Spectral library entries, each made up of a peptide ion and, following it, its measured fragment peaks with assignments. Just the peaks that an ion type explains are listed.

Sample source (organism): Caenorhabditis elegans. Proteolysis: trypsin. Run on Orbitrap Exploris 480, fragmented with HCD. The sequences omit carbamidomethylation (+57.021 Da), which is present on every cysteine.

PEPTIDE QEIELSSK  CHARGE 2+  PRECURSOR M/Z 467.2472
129.1015 42 y1-H2O | 130.0858 14 y1-NH3 | 147.1122 24 y1 |
216.1346 7 y2-H2O | 230.1120 11 a2 | 234.1434 25 y2 |
240.0951 15 b2-H2O | 241.0797 14 b2-NH3 | 258.1076 9 b2 |
321.1745 41 y3 | 354.1650 16 b3-NH3 | 434.2593 42 y4 |
458.2398 100 parent-H2O++ | 482.2203 19 b4-H2O | 545.2888 19 y5-H2O |
563.3000 50 y5 | 595.3056 11 b5-H2O | 676.3872 38 y6 |
805.4310 9 y7
ID confidence: 99%

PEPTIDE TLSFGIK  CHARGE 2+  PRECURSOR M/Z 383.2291
120.0802 7 imm F | 129.1014 8 y1-H2O | 130.0854 6 y1-NH3 |
147.1120 12 y1 | 187.1429 100 a2 | 207.1118 2 int(SF-CO) |
215.1381 9 b2 | 235.1065 3 int(SF) | 260.1951 5 y2 |
292.1271 16 int(SFG) | 317.2158 12 y3 | 405.2130 2 int(LSFG) |
464.2814 3 y4 | 551.3154 60 y5 | 664.4003 8 y6
ID confidence: 99%

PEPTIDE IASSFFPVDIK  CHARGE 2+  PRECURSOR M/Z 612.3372
120.0802 39 imm F | 129.1015 11 y1-H2O | 147.0760 5 int(SS-CO) |
147.1120 26 y1 | 157.0607 7 int(SS-H2O) | 157.1328 93 a2 |
159.0760 7 int(AS) | 175.0716 8 int(SS) | 185.1275 85 b2 |
260.1958 27 y2 | 272.1609 12 b3 | 312.1530 45 int(PVD) |
375.2237 15 y3 | 425.2356 14 int(PVDI) | 459.2181 10 int(FPVD) |
553.3353 7 y5-H2O | 571.3416 100 y5 | 718.4053 52 y6 |
865.4713 28 y7 | 952.5074 20 y8 | 1039.5361 66 y9 |
1110.5764 33 y10
ID confidence: 99%

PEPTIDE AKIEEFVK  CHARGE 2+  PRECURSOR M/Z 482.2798
120.0799 10 imm F | 129.1015 100 y1-H2O | 130.0856 9 y1-NH3 |
147.1118 21 y1 | 183.1118 4 b2-NH3 | 200.1383 19 b2 |
246.1799 4 y2 | 313.2222 6 b3 | 372.1765 6 int(IEE) |
406.1592 4 int(EEF) | 446.7588 10 y7++ | 522.2924 6 y4 |
651.3295 18 y5 | 718.3778 3 b6 | 764.4153 42 y6
ID confidence: 99%